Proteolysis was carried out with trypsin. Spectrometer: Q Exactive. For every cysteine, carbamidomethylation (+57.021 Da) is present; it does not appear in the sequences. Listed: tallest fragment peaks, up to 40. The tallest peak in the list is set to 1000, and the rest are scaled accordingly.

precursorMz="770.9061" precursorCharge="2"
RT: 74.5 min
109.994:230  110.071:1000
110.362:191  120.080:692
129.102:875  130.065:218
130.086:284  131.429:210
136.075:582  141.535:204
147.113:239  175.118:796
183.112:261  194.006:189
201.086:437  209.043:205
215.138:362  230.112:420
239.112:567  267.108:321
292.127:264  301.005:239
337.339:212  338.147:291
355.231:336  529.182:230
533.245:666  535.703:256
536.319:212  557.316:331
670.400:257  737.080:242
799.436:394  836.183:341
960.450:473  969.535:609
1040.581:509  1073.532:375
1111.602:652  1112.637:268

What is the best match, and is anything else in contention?
EATQAAGIELPVWR (confidence 99%)

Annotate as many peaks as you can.
y1 175.118, y4 557.316, y5 670.400, y6 799.436, y9 1040.581, b2 201.086

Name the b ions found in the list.
b2.

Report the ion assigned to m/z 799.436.
The identity of the m/z 799.436 peak is y6: the last 6 residues (ELPVWR), charge 1+.

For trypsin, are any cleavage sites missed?
Missed cleavages: none.

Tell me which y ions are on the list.
y1, y4, y5, y6 and y9.